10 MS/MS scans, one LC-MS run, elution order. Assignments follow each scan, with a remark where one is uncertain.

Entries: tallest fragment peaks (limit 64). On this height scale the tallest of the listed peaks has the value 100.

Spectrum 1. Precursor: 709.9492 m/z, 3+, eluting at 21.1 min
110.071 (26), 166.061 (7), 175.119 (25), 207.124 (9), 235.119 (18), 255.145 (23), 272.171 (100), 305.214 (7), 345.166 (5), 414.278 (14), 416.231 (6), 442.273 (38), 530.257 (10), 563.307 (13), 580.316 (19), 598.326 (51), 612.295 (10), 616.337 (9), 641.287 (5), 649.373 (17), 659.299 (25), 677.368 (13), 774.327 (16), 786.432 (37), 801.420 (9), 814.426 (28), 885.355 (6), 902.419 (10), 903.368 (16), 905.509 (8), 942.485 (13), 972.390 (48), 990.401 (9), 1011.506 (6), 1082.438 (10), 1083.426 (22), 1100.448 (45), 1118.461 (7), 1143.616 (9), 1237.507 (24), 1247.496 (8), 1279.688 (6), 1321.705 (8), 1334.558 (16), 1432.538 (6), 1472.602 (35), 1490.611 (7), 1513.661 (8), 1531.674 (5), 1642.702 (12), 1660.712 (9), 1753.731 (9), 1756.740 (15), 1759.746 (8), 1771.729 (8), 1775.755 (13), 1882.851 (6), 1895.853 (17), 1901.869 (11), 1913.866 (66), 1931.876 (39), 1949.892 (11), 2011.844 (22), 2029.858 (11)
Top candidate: (tmtpro)-HSS(ph)PHQS(ph)EDEEEPR
Assignment confidence: 0.85
Could also be: (tmtpro)-HS(ph)SPHQS(ph)EDEEEPR (0.10)
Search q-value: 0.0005
From protein: Glycogen [starch] synthase, muscle (Gys1, A2RRU1)
Residues: 651-664
Taxon: Rattus norvegicus
Neutral mass: 2126.826 Da
Peak identities for the first candidate:
110.071	imm. H
175.119	y1
207.124	internal-PH-CO
235.119	internal-PH
255.145	y2-NH3
272.171	y2
305.214	intact tag
414.278	a1
442.273	b1
530.257	y4
598.326	b3-H3PO4
641.287	y5-H2O
659.299	y5
774.327	y6
885.355	y7-H2O
903.368	y7
972.390	y8-H3PO4
1100.448	y9-H3PO4
1237.507	y10-H3PO4
1334.558	y11-H3PO4
1432.538	y11

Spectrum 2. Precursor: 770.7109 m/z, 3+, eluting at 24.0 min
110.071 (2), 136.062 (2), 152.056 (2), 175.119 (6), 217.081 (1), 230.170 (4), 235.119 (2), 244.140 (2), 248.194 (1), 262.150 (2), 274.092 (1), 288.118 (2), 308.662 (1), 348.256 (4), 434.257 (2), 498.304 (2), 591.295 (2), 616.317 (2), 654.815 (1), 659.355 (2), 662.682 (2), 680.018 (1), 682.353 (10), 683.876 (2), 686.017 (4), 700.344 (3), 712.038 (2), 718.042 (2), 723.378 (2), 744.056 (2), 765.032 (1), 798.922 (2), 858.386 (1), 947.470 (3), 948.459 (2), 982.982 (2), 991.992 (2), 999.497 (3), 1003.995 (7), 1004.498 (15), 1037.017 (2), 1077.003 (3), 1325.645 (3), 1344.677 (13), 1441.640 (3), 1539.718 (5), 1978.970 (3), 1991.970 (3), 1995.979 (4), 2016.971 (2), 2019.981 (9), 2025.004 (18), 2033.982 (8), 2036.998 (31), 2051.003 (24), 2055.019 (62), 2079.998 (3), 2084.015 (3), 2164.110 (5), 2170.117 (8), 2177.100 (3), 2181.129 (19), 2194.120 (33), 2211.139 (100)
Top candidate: (tmtpro)-EK(tmtpro)EQNETEERS(ph)SR
Assignment confidence: 0.80
Could also be: (tmtpro)-EK(tmtpro)EQNETEERSS(ph)R (0.10)
Neutral mass: 2309.111 Da
Peak identities for the first candidate:
175.119	y1
244.140	y2-H2O
262.150	y2
308.662	y5-H3PO4^2+
434.257	b1
498.304	b3^2+
616.317	y5-H3PO4
683.876	b6^2+
765.032	parent-NH3^3+
798.922	b8^2+

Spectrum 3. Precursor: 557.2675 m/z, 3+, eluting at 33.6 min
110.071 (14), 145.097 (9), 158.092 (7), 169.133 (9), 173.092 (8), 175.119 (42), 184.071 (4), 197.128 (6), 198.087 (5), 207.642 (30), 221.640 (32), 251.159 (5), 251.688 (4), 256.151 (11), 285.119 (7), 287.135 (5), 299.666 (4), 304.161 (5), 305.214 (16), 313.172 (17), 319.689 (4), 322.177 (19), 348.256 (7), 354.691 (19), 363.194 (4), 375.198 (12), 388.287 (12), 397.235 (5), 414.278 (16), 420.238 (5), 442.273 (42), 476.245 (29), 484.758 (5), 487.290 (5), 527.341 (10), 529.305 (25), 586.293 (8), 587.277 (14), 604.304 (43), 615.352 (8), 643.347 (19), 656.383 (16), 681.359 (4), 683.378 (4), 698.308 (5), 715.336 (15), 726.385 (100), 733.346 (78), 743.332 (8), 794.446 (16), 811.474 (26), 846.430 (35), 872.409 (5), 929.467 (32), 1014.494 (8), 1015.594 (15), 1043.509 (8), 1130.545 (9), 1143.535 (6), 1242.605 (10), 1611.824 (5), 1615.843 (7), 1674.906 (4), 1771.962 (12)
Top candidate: (tmtpro)-HSNT(ph)LEQTAER
Assignment confidence: 0.99
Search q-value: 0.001
From protein: TSC22 domain family, member 2 (Tsc22d2, D3ZDW3)
Residues: 191-201
Taxon: Rattus norvegicus
Neutral mass: 1668.781 Da
Peak identities:
110.071	imm. H
145.097	internal-TA-CO
158.092	y1-NH3
173.092	internal-TA
175.119	y1
221.640	b1^2+
256.151	b2-H2O^2+
287.135	y2-NH3
304.161	y2
305.214	intact tag
313.172	b3-H2O^2+
322.177	b3^2+
375.198	y3
414.278	a1
420.238	b5-H3PO4^2+
442.273	b1
476.245	y4
484.758	b6-H3PO4^2+
529.305	b2
586.293	y5-H2O
587.277	y5-NH3
604.304	y5
615.352	a3
643.347	b3
715.336	y6-H2O
726.385	b4-H3PO4
733.346	y6
846.430	y7
929.467	y8-H3PO4
1043.509	y9-H3PO4
1130.545	y10-H3PO4

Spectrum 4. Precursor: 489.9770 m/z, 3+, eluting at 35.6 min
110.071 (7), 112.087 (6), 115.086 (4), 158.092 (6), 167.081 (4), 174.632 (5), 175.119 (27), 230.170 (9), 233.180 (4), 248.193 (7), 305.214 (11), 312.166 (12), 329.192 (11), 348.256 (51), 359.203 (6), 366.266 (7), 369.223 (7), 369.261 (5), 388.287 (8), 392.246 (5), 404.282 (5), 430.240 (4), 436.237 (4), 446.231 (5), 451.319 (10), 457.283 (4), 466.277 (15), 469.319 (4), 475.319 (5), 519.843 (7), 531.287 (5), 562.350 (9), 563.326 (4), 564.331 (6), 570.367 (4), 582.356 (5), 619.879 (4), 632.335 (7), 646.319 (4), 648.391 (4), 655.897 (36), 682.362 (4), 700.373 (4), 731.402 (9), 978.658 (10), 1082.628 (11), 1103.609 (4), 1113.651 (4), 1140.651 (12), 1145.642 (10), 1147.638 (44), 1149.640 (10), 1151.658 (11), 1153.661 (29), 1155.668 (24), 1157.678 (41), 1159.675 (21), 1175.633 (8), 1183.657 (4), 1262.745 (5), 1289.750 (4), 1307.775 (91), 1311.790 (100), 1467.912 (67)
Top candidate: (tmtpro)-K(tmtpro)VTTTPGR
Assignment confidence: 0.90
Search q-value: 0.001
From protein: High mobility group protein HMG-I/HMG-Y (Hmga1, Q8K585)
Residues: 74-81
Taxon: Rattus norvegicus
Neutral mass: 1466.909 Da
Peak identities:
112.087	imm. R-NH3
158.092	y1-NH3
175.119	y1
305.214	intact tag
312.166	y3-NH3
329.192	y3
369.261	b1^2+
430.240	y4
469.319	b3^2+
519.843	b4^2+
531.287	y5
570.367	b5^2+
632.335	y6
731.402	y7
1467.912	parent

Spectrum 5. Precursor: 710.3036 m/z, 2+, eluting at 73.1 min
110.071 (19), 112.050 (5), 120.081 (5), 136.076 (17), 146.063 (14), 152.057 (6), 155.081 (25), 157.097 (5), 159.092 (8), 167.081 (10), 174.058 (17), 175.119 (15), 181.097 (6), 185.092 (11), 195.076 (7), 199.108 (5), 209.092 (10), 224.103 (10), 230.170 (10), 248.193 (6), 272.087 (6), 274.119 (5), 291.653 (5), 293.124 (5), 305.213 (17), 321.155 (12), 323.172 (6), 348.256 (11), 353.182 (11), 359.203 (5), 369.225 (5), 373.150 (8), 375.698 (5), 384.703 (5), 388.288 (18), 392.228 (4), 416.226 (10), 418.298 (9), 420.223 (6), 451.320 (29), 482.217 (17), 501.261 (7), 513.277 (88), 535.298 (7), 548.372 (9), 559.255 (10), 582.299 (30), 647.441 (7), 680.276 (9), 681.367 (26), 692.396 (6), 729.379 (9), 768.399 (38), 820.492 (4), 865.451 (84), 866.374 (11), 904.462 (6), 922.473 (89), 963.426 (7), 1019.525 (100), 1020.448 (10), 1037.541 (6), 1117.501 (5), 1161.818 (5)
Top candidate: (ac)-MEPGPSVS(ph)PGPSR
Assignment confidence: 0.99
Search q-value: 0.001
From protein: E3 ubiquitin-protein ligase TRIM35 (Trim35, Q5RKG6)
Residues: 1-13
Taxon: Rattus norvegicus
Neutral mass: 1418.593 Da
Peak identities:
146.063	a1
155.081	internal-PG
157.097	internal-PS-CO
167.081	internal-PS-H2O
174.058	b1
175.119	y1
185.092	internal-PS
291.653	y6-H3PO4^2+
359.203	y3
384.703	y8-H3PO4^2+
416.226	y4
482.217	y9^2+
513.277	y5
559.255	y11^2+
582.299	y6-H3PO4
680.276	y6
681.367	y7-H3PO4
768.399	y8-H3PO4
865.451	y9-H3PO4
866.374	y8
922.473	y10-H3PO4
963.426	y9
1019.525	y11-H3PO4
1020.448	y10
1117.501	y11

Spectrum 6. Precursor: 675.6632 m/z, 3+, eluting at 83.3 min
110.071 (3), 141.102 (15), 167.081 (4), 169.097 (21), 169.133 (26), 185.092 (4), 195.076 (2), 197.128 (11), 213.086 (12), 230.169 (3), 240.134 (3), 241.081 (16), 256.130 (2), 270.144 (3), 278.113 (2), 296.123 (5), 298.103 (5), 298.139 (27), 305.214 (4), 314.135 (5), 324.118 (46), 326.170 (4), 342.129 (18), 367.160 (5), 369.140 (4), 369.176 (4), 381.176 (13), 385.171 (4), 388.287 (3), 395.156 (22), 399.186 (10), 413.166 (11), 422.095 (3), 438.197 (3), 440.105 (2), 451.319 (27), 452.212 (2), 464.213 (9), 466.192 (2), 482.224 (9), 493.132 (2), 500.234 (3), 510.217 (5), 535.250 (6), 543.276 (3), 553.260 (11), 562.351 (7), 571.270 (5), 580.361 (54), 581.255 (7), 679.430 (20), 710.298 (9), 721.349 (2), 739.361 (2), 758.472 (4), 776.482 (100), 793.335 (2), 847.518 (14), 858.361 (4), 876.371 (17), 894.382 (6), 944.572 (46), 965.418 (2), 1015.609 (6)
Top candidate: (ac)-S(ph)ETAPAETTAPAPVEK(tmtpro)
Assignment confidence: 0.95
Could also be: (ac)-SET(ph)APAETTAPAPVEK(tmtpro) (0.05)
From protein: Histone H1.5 (H1-5, D3ZBN0)
Residues: 2-17
Taxon: Rattus norvegicus
Neutral mass: 2023.968 Da
Peak identities for the first candidate:
141.102	internal-AP-CO
169.097	internal-AP
169.133	internal-PV-CO
197.128	internal-PV
240.134	internal-APA
241.081	b2-H3PO4
270.144	internal-TAP
298.139	internal-PAE
305.214	intact tag
326.170	internal-PVE
342.129	b3-H3PO4
369.176	internal-APAE
399.186	internal-ETAP
413.166	b4-H3PO4
422.095	b3-H2O
440.105	b3
451.319	y1
493.132	b4-H2O
500.234	internal-PAETT
510.217	b5-H3PO4
562.351	y2-H2O
571.270	internal-PAETTA
580.361	y2
581.255	b6-H3PO4
679.430	y3
710.298	b7-H3PO4
758.472	y4-H2O
776.482	y4
847.518	y5
944.572	y6
1015.609	y7

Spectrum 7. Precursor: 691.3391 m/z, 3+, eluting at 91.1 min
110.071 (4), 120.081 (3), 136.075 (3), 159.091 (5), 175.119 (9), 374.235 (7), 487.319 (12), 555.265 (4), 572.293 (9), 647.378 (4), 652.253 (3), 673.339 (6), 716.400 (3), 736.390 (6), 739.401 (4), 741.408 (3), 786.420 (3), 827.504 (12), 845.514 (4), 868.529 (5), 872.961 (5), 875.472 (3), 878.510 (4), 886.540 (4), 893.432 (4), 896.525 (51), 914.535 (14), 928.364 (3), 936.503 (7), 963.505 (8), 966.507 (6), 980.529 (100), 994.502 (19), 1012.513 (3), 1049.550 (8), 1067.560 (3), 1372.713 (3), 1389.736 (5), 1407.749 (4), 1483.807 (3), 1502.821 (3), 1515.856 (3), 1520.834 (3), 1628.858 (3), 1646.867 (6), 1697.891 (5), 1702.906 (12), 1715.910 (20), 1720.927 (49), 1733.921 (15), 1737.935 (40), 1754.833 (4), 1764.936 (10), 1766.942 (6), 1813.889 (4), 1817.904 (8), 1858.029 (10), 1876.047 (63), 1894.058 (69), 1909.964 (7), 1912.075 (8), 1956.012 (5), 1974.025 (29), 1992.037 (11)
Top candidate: (tmtpro)-S(ph)LPSRS(ph)PPITPNWR
Assignment confidence: 0.90
Could also be: (tmtpro)-S(ph)LPS(ph)RSPPITPNWR (0.10)
From protein: protein-tyrosine-phosphatase (Ptpn3, A0ABK0L0K4)
Residues: 490-503
Taxon: Rattus norvegicus
Neutral mass: 2070.995 Da
Peak identities for the first candidate:
159.091	imm. W
175.119	y1
487.319	b2-H3PO4
555.265	y4-NH3
572.293	y4
673.339	y5
786.420	y6
827.504	b5-H3PO4
963.505	y8-NH3
980.529	y8
994.502	b6-H3PO4
1049.550	y9-H3PO4
1389.736	y12-H3PO4
1502.821	y13-H3PO4

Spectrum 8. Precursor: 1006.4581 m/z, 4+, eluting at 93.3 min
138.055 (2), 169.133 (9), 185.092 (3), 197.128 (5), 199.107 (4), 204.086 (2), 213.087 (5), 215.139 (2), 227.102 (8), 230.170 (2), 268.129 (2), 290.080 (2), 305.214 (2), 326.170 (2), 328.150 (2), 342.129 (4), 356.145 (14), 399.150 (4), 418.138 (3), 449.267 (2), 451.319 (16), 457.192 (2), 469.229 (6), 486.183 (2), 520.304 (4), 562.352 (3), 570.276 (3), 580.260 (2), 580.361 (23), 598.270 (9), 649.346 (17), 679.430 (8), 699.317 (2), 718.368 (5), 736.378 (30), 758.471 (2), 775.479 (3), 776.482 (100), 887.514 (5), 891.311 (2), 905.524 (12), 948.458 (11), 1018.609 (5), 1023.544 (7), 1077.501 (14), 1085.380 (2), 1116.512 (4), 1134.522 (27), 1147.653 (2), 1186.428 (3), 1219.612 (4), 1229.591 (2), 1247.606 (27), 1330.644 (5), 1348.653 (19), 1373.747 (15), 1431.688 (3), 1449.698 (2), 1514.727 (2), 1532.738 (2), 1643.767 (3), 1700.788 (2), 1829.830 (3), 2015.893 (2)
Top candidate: (tmtpro)-GSAESPDEGITTTEGEGEC(cam)EQT(ph)PEELEPVEK(tmtpro)
Assignment confidence: 0.55
Could also be: (tmtpro)-GSAESPDEGITTT(ph)EGEGEC(cam)EQTPEELEPVEK(tmtpro) (0.40)
From protein: Microtubule-associated protein 1B (Map1b, P15205)
Residues: 880-910
Taxon: Rattus norvegicus
Neutral mass: 4021.803 Da
Peak identities for the first candidate:
169.133	internal-PV-CO
185.092	internal-SP
197.128	internal-PV
199.107	internal-PE-CO
213.087	internal-PD
215.139	internal-IT
227.102	internal-PE
290.080	internal-EC(cam)
305.214	intact tag
326.170	internal-EPV
342.129	internal-PDE
356.145	internal-PEE
399.150	internal-PDEG
418.138	internal-C(cam)EQ
449.267	b2
451.319	y1
469.229	internal-PEEL
520.304	b3
562.352	y2-H2O
580.361	y2
598.270	internal-PEELE
649.346	b4
679.430	y3
718.368	b5-H2O
736.378	b5
758.471	y4-H2O
776.482	y4
887.514	y5-H2O
905.524	y5
948.458	b7
1018.609	y6
1077.501	b8
1116.512	b9-H2O
1134.522	b9
1147.653	y7
1219.612	a10
1229.591	b10-H2O
1247.606	b10
1330.644	b11-H2O
1348.653	b11
1373.747	y9
1431.688	b12-H2O
1449.698	b12
1532.738	b13-H2O

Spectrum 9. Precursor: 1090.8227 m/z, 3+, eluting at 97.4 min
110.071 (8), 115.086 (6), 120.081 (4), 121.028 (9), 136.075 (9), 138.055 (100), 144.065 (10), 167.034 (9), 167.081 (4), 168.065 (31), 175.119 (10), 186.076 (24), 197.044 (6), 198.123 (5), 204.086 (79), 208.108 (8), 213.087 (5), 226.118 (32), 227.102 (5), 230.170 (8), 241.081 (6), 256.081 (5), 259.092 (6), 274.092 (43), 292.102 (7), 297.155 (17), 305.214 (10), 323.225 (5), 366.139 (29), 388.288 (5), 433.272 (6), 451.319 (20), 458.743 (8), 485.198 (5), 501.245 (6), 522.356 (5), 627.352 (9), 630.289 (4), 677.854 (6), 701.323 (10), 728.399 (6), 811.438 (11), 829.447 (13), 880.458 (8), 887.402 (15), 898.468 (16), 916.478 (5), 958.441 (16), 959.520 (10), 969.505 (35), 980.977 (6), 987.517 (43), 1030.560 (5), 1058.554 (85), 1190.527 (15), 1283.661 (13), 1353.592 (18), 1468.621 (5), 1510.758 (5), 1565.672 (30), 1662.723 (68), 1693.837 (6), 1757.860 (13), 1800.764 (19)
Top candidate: (tmtpro)-QGHTTSAAPQASS(ph)PPDYTMAWAEYYR
Assignment confidence: 0.90
Could also be: (tmtpro)-QGHTTSAAPQAS(ph)SPPDYTMAWAEYYR (0.10)
From protein: Far upstream element binding protein 3 (Fubp3, G3V829)
Residues: 524-549
Taxon: Rattus norvegicus
Neutral mass: 3269.446 Da
Peak identities for the first candidate:
110.071	imm. H
136.075	imm. Y
175.119	y1
198.123	internal-PQ-CO
213.087	internal-PD
226.118	internal-PQ
297.155	internal-APQ
305.214	intact tag
433.272	b1
458.743	b6^2+
501.245	y3
627.352	b3
630.289	y4
677.854	b11^2+
701.323	y5
728.399	b4
811.438	b5-H2O
829.447	b5
887.402	y6
898.468	b6-H2O
916.478	b6
958.441	y7
959.520	a7
969.505	b7-H2O
987.517	b7
1030.560	a8
1058.554	b8
1190.527	y9
1283.661	b10
1353.592	y10
1468.621	y11
1510.758	b13-H3PO4
1565.672	y12
1662.723	y13

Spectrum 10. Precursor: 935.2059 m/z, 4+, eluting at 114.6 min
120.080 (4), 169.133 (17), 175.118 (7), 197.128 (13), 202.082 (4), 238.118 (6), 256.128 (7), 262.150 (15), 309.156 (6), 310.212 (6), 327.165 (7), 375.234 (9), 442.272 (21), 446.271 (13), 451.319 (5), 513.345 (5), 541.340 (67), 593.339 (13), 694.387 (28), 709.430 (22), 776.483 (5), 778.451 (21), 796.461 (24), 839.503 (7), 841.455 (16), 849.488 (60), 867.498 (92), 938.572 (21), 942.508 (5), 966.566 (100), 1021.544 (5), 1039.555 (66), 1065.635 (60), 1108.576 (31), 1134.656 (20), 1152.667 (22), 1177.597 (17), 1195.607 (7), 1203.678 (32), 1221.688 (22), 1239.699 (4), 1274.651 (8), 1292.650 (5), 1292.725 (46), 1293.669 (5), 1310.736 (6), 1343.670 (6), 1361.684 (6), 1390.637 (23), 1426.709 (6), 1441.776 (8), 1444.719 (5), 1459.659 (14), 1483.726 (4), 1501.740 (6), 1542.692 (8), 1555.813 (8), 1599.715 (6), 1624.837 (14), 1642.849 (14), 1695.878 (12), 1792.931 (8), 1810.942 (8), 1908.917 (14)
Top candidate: (tmtpro)-HVPASAVVSSAMNSAPVLGTS(ph)PSS(ph)PTFTFALSR
Assignment confidence: 0.95
From protein: Rho GTPase activating protein 23 (Arhgap23, F1M2D4)
Residues: 590-622
Taxon: Rattus norvegicus
Neutral mass: 3736.794 Da
Peak identities:
120.080	imm. F
169.133	internal-VP-CO
175.118	y1
197.128	internal-VP
202.082	internal-NS
238.118	internal-PAS-H2O
256.128	internal-PAS
262.150	y2
310.212	internal-PVL
327.165	internal-PASA
375.234	y3
442.272	b1
446.271	y4
513.345	a2
541.340	b2
593.339	y5
694.387	y6
709.430	b4
778.451	b5-H2O
796.461	b5
839.503	a6
841.455	y7
849.488	b6-H2O
867.498	b6
938.572	a7
942.508	y8
966.566	b7
1021.544	y9-H2O
1039.555	y9
1065.635	b8
1108.576	y10-H3PO4
1134.656	b9-H2O
1152.667	b9
1195.607	y11-H3PO4
1221.688	b10-H2O
1239.699	b10
1292.650	y12-H3PO4
1292.725	b11-H2O
1310.736	b11
1390.637	y12
1441.776	b12
1459.659	y13-H3PO4
1555.813	b13
1624.837	b14-H2O
1642.849	b14
1695.878	b15-H2O
1792.931	b16-H2O
1810.942	b16

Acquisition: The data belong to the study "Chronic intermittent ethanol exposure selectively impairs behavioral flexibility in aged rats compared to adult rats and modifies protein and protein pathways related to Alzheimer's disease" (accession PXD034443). Sample source (organism): Rattus norvegicus. Sample conditions: material: hippocampus; time: aged (70 weeks old at start); extract: phosphopeptide enrichment; tmt mix: ethanol gavage and water gavage rats; fraction: 11. The digesting enzyme was trypsin. Tandem mass spectra were obtained on Q Exactive HF.